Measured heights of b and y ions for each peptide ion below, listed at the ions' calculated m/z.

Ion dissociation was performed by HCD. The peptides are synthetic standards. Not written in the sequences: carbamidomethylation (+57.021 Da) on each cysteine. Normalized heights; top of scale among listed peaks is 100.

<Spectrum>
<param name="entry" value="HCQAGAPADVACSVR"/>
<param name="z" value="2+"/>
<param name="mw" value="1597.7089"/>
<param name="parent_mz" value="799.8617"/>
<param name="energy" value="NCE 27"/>
<MZ>974.472 298.097 625.251 1301.627 1102.531 1173.568 497.193 731.332 691.356 908.368 1045.510 1461.657 426.155 554.214 806.383 592.287 175.119 1007.436 793.341 877.420 521.250 1238.504 361.219 504.222</MZ>
<i>100 72 61 49 43 40 26 26 23 16 14 12 12 10 7 6 5 5 2 2 2 2 2 1</i>
<assignment>"y9" "b2" "b6" "y13" "y11" "y12" "b4" "y14^2" "y6" "b9" "y10" "y14" "b3" "b5" "y7" "y5" "y1" "b10" "b8" "y8" "y4" "b12" "y3" "b10^2"</assignment>
</Spectrum>

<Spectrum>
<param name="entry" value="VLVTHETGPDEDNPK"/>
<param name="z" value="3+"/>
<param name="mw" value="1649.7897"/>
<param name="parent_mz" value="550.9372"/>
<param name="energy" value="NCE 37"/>
<MZ>244.166 972.427 619.768 871.379 213.160 1101.469 358.208 814.358 602.278 147.113 717.305 670.292 473.235 407.682 1238.528 776.368 719.826 837.446 1339.576</MZ>
<i>100 95 83 70 68 58 42 42 37 33 30 29 23 19 17 14 13 9 8</i>
<assignment>"y2" "y9" "y11^2" "y8" "b2" "y10" "y3" "y7" "y5" "y1" "y6" "y12^2" "y4" "y7^2" "y11" "y14^2" "y13^2" "b8" "y12"</assignment>
</Spectrum>

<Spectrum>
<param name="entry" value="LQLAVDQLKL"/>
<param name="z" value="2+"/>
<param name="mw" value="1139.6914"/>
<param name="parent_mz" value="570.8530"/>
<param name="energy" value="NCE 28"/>
<MZ>242.150 899.556 786.472 260.197 616.366 715.435 355.234 505.306 640.366 501.340 373.281 426.271 132.102 1027.615 525.340 1009.604 358.221 514.311</MZ>
<i>100 76 43 21 20 20 16 13 12 9 7 4 3 3 1 1 1 1</i>
<assignment>"b2" "y8" "y7" "y2" "y5" "y6" "b3" "b9^2" "b6" "y4" "y3" "b4" "y1" "y9" "b5" "b9" "y6^2" "y9^2"</assignment>
</Spectrum>

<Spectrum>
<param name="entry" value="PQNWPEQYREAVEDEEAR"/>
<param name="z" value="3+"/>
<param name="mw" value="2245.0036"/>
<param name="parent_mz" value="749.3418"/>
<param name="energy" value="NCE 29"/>
<MZ>860.892 1010.953 226.119 953.932 340.162 1074.983 246.156 504.241 747.845 526.241 175.119 812.366 619.268 700.323 683.815 847.379 1047.459 918.416 375.199 602.284 1000.935 752.336</MZ>
<i>100 83 33 28 23 15 12 11 9 6 5 5 4 3 3 3 2 2 2 2 1 1</i>
<assignment>"y14^2" "y16^2" "b2" "y15^2" "b3" "y17^2" "y2" "y4" "y12^2" "b4" "y1" "y13^2" "y5" "b11^2" "y11^2" "y7" "y9" "y8" "y3" "y10^2" "b16^2" "b6"</assignment>
</Spectrum>

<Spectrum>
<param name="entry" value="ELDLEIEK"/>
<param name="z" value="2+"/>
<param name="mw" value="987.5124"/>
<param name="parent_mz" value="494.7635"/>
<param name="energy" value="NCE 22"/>
<MZ>518.282 746.393 389.239 631.366 276.155 147.113 373.700 243.134 358.161 430.242 859.477 316.187 600.288 471.245 713.372 842.414</MZ>
<i>100 95 44 35 29 24 19 17 7 3 3 3 2 1 1 1</i>
<assignment>"y4" "y6" "y3" "y5" "y2" "y1" "y6^2" "b2" "b3" "y7^2" "y7" "y5^2" "b5" "b4" "b6" "b7"</assignment>
</Spectrum>

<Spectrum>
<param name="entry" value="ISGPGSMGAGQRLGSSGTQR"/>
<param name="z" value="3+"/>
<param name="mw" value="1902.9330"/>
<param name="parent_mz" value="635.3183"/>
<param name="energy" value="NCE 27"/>
<MZ>635.311 635.322 895.932 852.416 637.832 703.352 775.379 823.905 746.868 573.802 201.123 609.321 481.262 175.119 692.332 550.269 630.292 461.247 258.145 412.219 805.416 548.279 758.350</MZ>
<i>100 100 81 60 48 33 33 29 20 8 8 6 2 2 2 2 1 1 1 1 1 1 1</i>
<assignment>"y6" "b14^2" "y19^2" "y18^2" "y13^2" "y14^2" "y16^2" "y17^2" "y15^2" "y11^2" "b2" "y12^2" "y9^2" "y1" "y7" "b12^2" "b7" "y4" "b3" "b5" "y8" "y5" "b9"</assignment>
</Spectrum>